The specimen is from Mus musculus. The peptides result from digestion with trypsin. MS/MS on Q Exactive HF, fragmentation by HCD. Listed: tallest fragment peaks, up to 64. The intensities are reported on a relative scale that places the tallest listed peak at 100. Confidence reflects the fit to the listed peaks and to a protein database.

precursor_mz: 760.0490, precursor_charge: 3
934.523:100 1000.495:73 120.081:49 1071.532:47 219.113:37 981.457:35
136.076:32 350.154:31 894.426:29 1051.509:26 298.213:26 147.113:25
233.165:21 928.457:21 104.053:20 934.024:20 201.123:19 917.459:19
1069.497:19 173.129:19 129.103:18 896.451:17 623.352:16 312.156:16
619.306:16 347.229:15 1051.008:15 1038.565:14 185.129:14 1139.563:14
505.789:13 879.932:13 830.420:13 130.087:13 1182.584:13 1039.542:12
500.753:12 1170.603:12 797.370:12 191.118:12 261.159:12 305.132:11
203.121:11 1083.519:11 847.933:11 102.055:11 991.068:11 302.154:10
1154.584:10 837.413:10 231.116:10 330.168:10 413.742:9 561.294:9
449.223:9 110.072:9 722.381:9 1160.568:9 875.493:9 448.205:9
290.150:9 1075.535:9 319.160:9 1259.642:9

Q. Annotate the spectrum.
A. y9 (981.46), immonium Y (136.08), y8 (894.43), y1 (147.11), immonium M (104.05), b2 (201.12), y9-64 (917.46), a2 (173.13), y1-18 (129.10), b3-18 (312.16), y3 (347.23), b8 (1038.57), p^2+ (1139.56), y1-17 (130.09), immonium E (102.06), b3 (330.17), y6 (722.38), b7 (875.49), y11-64 (1075.54)

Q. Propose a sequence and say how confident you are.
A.
- LSELLRYYTSASGDEM[Oxidation]VSLK, 99%

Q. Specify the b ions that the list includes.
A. b2, b3, b7 and b8.